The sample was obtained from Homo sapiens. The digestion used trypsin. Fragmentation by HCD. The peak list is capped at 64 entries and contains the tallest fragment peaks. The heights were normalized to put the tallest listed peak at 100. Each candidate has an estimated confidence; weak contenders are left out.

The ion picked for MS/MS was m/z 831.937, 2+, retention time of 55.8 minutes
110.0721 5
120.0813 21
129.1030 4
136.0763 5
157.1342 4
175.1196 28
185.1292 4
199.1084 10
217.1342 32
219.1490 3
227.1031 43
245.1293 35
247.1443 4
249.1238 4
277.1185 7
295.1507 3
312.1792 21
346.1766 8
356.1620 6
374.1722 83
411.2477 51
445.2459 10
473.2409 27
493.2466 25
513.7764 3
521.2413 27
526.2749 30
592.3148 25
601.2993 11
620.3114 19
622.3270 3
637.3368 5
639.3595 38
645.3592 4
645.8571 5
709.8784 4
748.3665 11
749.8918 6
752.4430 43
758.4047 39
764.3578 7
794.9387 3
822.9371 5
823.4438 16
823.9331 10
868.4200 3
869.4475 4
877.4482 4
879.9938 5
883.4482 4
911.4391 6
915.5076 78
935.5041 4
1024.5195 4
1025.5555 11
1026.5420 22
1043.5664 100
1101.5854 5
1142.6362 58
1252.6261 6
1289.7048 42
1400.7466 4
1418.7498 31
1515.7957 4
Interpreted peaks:
m/z 175.12: y1 +R
m/z 312.18: y2 +H
m/z 411.25: y3 +V
m/z 526.27: y4 +D
m/z 639.36: y5 +L
m/z 752.44: y6 +L
m/z 915.51: y7 +Y
m/z 1043.57: y8 +Q
m/z 1142.64: y9 +V
m/z 1289.70: y10 +F
m/z 645.36: y10++
m/z 1418.75: y11 +E
m/z 709.88: y11++
m/z 1515.80: y12 +P
m/z 758.40: y12++
m/z 245.13: b2 +FP
m/z 374.17: b3 +E
m/z 521.24: b4 +F
m/z 620.31: b5 +V
m/z 748.37: b6 +Q
m/z 911.44: b7 +Y
m/z 1024.52: b8 +L
m/z 1252.63: b10 +LD
m/z 295.15: y2-NH3
m/z 622.33: y5-NH3
m/z 1025.56: y8-H2O
m/z 1026.54: y8-NH3
m/z 513.78: y8-NH3++
m/z 1400.75: y11-H2O
m/z 749.89: y12-NH3++
m/z 356.16: b3-H2O
m/z 217.13: a2
m/z 346.18: a3
m/z 493.25: a4
m/z 592.31: a5
m/z 822.94: parent-H2O++
m/z 199.11: int PE-CO
m/z 219.15: int FV-CO
m/z 227.10: int PE
m/z 247.14: int FV
m/z 249.12: int EF-CO
m/z 277.12: int EF
m/z 473.24: int PEFV
m/z 601.30: int PEFVQ
m/z 110.07: Imm-H
m/z 120.08: Imm-F
m/z 136.08: Imm-Y
m/z 645.86: y10++ iso1
Rank 1: FPEFVQYLLDVHR
Estimated confidence: 99%
Molecular formula: C80H115N19O20 | Intensity explained: 92% | Protein: Carbohydrate sulfotransferase 8 (CHST8, Q9H2A9) | Residues: 308-320 | Organism: Homo sapiens | Observed mass: 1661.859 Da